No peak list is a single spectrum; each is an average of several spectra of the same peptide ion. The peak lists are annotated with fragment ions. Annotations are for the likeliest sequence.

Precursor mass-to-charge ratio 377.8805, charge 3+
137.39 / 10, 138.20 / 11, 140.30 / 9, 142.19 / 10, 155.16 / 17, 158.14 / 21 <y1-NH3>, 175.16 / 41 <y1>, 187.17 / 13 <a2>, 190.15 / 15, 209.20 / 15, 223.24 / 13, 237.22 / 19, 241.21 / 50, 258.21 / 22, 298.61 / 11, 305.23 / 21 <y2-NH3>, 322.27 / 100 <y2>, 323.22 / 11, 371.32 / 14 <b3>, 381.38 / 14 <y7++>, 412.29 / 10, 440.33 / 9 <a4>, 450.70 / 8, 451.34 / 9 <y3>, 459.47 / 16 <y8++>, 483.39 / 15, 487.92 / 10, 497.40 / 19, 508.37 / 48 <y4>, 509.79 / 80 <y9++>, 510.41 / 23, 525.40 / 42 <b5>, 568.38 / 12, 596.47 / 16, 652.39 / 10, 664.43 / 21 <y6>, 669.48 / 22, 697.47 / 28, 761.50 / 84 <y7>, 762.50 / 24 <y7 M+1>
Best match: LTRPGVGEFR (secure, 99%)
Explained intensity: 59%
Bond coverage: 9 of 9

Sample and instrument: Taxonomy: Zea mays. Peptides were fragmented with HCD. Fragments were measured at unit resolution, so match them within 0.5 m/z.